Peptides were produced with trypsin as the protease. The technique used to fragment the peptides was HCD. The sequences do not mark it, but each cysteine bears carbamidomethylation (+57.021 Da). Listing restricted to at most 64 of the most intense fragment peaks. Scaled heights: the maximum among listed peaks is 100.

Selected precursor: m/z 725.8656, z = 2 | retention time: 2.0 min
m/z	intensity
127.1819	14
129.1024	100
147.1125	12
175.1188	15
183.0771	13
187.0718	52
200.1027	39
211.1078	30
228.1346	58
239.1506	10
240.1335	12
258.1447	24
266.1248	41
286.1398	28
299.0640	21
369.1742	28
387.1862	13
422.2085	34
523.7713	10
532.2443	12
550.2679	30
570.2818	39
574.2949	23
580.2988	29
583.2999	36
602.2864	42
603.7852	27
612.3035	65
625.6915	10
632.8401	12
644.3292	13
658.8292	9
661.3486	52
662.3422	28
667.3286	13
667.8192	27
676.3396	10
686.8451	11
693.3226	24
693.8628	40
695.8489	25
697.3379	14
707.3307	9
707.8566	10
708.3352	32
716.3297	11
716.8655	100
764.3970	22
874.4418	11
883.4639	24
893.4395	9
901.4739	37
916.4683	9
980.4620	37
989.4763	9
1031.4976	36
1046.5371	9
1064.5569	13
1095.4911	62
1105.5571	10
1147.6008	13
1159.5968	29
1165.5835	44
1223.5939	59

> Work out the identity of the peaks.
129.1024 [y(1)-H2O], 147.1125 [y(1)], 211.1078 [b(2)-NH3], 228.1346 [b(2)], 258.1447 [y(2)-NH3], 422.2085 [y(3)], 550.2679 [y(4)], 580.2988 [y(10)-CH4SO++], 603.7852 [y(10)-NH3++], 612.3035 [y(10)++], 644.3292 [y(11)-CH4SO++], 667.3286 [y(11)-H2O++], 667.8192 [y(11)-NH3++], 676.3396 [y(11)++], 693.8628 [precursor-CH4SO++], 716.8655 [precursor-H2O++], 764.3970 [y(6)], 883.4639 [b(8)-H2O], 893.4395 [y(7)], 901.4739 [b(8)], 916.4683 [y(8)-CH4SO], 980.4620 [y(8)], 1031.4976 [y(9)-CH4SO], 1095.4911 [y(9)], 1159.5968 [y(10)-CH4SO], 1223.5939 [y(10)]

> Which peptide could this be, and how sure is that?
VQKDSETIQM[Oxidation]QK
Estimated confidence: high
Also possible: none found